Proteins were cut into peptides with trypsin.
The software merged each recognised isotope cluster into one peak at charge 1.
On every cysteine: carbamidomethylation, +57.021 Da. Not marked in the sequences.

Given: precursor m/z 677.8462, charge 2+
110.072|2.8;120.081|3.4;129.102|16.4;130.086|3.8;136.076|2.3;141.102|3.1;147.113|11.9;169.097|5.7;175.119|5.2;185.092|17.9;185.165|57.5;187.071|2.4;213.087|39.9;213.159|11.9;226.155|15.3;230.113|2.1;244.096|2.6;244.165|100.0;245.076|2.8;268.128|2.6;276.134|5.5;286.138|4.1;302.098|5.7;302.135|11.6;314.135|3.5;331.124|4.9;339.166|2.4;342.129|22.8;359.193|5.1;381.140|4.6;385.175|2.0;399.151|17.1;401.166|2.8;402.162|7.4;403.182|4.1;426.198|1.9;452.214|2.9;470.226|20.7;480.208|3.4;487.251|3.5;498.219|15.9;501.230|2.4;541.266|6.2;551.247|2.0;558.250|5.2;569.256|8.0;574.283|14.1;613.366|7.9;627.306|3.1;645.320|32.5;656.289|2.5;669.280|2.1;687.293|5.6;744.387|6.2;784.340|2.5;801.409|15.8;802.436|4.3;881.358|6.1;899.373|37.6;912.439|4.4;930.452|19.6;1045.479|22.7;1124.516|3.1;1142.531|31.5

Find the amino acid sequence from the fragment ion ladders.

Charge 2+ and m/z 677.8462 put the neutral mass of the precursor at 1353.678 Da.

y fragments, read from the C-terminus, starting with one water and one proton (19.018):
y1 147.113: +128.095 = K
y2 244.165: +97.052 = P
y3 359.193: +115.028 = D
y4 487.251: +128.058 = Q
y5 574.283: +87.032 = S
y6 645.320: +71.037 = A
y7 744.387: +99.067 = V
y8 801.409: +57.022 = G
y9 930.452: +129.043 = E
y10 1045.479: +115.027 = D
y11 1142.531: +97.052 = P
Mass difference, last y ion to MH+: 212.15 = a gap that fits L/I + V (order open)

Result: {212.15}PDEGVASQDPK, incomplete where a mass is shown.

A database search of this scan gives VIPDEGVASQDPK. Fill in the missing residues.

Gap 212.15 -> VI (212.152)
Its calculated mass is 1353.678 Da, and the precursor gives 1353.678.

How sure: 99%
Ion assignments: 244.165 [y2], 185.165 [a2], 213.087 [internal-PD], 645.320 [y6], 1142.531 [y11], 342.129 [internal-PDE], 1045.479 [y10], 470.226 [y4-NH3], 930.452 [y9], 185.092 [internal-PD-CO], 399.151 [internal-PDEG], 129.102 [y1-H2O], 498.219 [internal-PDEGV], 801.409 [y8], 226.155 [y2-H2O], 574.283 [y5], 213.159 [b2], 147.113 [y1], 569.256 [internal-PDEGVA], 402.162 [internal-ASQD], 744.387 [y7], 302.098 [internal-DEG], 359.193 [y3], 331.124 [internal-SQD], 912.439 [y9-H2O], 286.138 [internal-EGV], 130.086 [y1-NH3], 487.251 [y4], 1124.516 [y11-H2O], 627.306 [y6-H2O], 245.076 [internal-DE], 401.166 [internal-DEGV], 268.128 [internal-EGV-H2O], 187.071 [internal-EG]